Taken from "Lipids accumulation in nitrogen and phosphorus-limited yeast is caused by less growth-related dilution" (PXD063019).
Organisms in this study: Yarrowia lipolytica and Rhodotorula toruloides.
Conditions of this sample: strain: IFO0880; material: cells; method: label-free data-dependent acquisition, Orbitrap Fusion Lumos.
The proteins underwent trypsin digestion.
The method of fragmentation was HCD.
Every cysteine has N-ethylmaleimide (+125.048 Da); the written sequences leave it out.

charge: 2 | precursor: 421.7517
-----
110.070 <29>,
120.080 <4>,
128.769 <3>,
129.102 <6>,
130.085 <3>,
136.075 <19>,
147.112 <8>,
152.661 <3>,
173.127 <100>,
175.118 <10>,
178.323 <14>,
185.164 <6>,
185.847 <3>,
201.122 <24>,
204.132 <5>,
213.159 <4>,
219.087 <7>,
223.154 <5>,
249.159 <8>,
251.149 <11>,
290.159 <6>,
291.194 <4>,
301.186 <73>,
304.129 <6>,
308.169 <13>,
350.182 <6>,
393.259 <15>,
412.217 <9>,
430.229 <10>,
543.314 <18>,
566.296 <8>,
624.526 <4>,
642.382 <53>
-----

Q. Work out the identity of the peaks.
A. y1 = 147.11; y2 = 204.13; y3 = 301.19; y4 = 430.23; y5 = 543.31; y6 = 642.38; b2 = 201.12; y1-H2O = 129.10; y1-NH3 = 130.09; y4-H2O = 412.22; a2 = 173.13; internal IV-CO = 185.16; internal IV = 213.16

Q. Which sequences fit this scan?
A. SIVLEPGK (95%) or SLVIEPGK (5%)